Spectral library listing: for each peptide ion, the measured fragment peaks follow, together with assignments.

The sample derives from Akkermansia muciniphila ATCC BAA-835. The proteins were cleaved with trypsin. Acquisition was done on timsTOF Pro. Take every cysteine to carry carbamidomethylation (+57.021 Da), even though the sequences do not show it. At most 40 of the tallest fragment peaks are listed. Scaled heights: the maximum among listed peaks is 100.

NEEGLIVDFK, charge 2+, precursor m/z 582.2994
216.097 12 a2+
216.103 10
226.083 9 b2-H2O+
227.066 6 b2-NH3+
244.094 16 b2+
254.150 9
259.093 10 int EE
294.181 27 y2+
373.138 13 b3+
383.189 6
396.107 6
409.207 32 y3+
411.184 9
413.123 6 b4-NH3+
430.156 13 b4+
508.186 7
508.275 70 y4+
515.243 13 a5+
524.269 7
525.215 8
530.269 7
532.265 8
543.240 13 b5+
564.292 6
564.778 15
621.357 81 y5+
622.270 7
627.320 9
639.293 7 b6-NH3+
695.350 9
734.440 22 y6+
791.461 100 y7+
902.496 11 y8-H2O+
920.503 63 y8+
992.484 44
1049.550 6 y9+
1059.530 12
1129.536 20
1146.554 21
1163.571 64
Reliability: 0.99

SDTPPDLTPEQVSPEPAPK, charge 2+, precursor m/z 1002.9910
310.132 1
357.138 1
412.254 2 y4+
595.231 1 b6-H2O+
638.354 3 y6+
725.381 5 y7+
726.326 10 b7+
752.305 1
791.356 1
809.374 2 b8-H2O+
810.364 1
824.445 2 y8+
827.375 10 b8+
901.965 2 y17++
902.462 4
952.498 1 y9+
971.402 1
1000.855 1
1178.612 2 y11+
1179.602 2
1279.668 1 y12+
1701.865 35 y16+
1986.968 8
2002.700 2
2003.817 67
2004.970 100 parent+
2006.841 8
Reliability: 0.99